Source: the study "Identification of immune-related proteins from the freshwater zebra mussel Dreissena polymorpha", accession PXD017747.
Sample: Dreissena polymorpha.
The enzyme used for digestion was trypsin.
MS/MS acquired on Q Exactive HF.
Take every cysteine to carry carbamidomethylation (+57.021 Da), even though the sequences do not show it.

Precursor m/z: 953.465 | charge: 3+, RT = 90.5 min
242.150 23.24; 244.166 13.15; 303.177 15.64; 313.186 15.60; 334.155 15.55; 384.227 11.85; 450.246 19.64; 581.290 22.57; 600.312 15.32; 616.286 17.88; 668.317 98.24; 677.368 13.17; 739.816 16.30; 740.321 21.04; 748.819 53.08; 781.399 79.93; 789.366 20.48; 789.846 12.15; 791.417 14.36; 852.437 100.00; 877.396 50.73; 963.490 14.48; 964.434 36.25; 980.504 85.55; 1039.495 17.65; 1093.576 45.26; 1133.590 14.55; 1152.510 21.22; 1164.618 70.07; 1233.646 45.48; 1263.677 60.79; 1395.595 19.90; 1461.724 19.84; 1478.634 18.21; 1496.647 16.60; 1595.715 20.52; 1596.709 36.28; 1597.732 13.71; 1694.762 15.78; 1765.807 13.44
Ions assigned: 303.18 -> y3, 450.25 -> y4, 581.29 -> y5, 668.32 -> y6, 781.40 -> y7, 852.44 -> y8, 980.50 -> y9, 1093.58 -> y10, 1164.62 -> y11, 1263.68 -> y12, 616.29 -> b5, 877.40 -> b8, 964.43 -> b9, 1152.51 -> b11, 1395.60 -> b13, 1496.65 -> b14, 748.82 -> b14^2, 1595.72 -> b15, 1694.76 -> b16, 1765.81 -> b17, 1039.50 -> b20^2, 963.49 -> y9-NH3, 1478.63 -> b14-H2O, 739.82 -> b14-H2O^2, 740.32 -> b14-NH3^2, 789.37 -> b15-H2O^2, 789.85 -> b15-NH3^2, 242.15 -> internal LQ, 313.19 -> internal ALQ, 384.23 -> internal ALQA, 1596.71 -> b15 M+1
Hits:
  (pyro)-QRNSFGGFSSTQDTVVALQALSMFGAR - secure, 99%
Modifications: cyclisation to pyroglutamate on the N-terminus
Protein match: Uncharacterized protein (DPMN_108189, A0A9D4QKP6)
Protein positions: 604-630
Protein's organism: Dreissena polymorpha
Precursor neutral mass: 2857.373 Da
Order not shown by the fragments: Q1-F5, G6-F8, S10-T11, Q12-D13, G25-R27